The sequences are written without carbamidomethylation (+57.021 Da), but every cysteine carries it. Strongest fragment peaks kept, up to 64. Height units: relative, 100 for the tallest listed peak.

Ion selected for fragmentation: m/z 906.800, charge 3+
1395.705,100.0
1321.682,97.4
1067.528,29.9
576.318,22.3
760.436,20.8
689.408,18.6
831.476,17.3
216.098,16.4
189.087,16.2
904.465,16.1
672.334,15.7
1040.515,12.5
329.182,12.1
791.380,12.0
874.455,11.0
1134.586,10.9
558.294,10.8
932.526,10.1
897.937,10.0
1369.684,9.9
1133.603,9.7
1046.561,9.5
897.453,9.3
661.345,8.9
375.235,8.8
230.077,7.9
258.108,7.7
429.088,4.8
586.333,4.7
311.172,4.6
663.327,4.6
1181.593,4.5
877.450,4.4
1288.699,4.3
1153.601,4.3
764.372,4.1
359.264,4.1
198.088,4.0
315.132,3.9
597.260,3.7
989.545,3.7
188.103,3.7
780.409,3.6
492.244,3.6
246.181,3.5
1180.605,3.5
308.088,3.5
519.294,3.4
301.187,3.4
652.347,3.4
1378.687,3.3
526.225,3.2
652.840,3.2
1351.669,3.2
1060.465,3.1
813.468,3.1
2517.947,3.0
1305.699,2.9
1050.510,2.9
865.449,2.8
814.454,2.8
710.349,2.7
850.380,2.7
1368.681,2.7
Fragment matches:
246.181: y2+ +VK
359.264: y3+ +L
519.294: y4+ +C
576.318: y5+ +G
689.408: y6+ +L
760.436: y7+ +A
831.476: y8+ +A
932.526: y9+ +T
989.545: y10+ +G
1046.561: y11+ +G
1133.603: y12+ +S
1321.682: y14+ +ST
661.345: y14++
865.449: b17++
814.454: y8-NH3+
558.294: y12-H2O++
652.347: y14-H2O++
652.840: y14-NH3++
198.088: internal-GGT-H2O
216.098: internal-GGT
First choice: KGPSVFPLAPCSRSTSGGTAALGCLVK
Assignment confidence: 90%
Alternatives: none
PTMs: only the fixed ones
Molecular formula: C117H196N34O36S2
Bond coverage: 12 of 26
From protein: Immunoglobulin heavy constant gamma 3 (IGHG3, P01860)
Precursor neutral mass: 2717.378 Da
Order not shown by the fragments: K1-R13, S14-T15, V26-K27

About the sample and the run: The biological material was derived from Homo sapiens. The sample: material: serum antibodies; extract: desmoglein affinity column unbound fraction; method: LC-MS/MS, Q Exactive Plus. The technique used to fragment the peptides was HCD.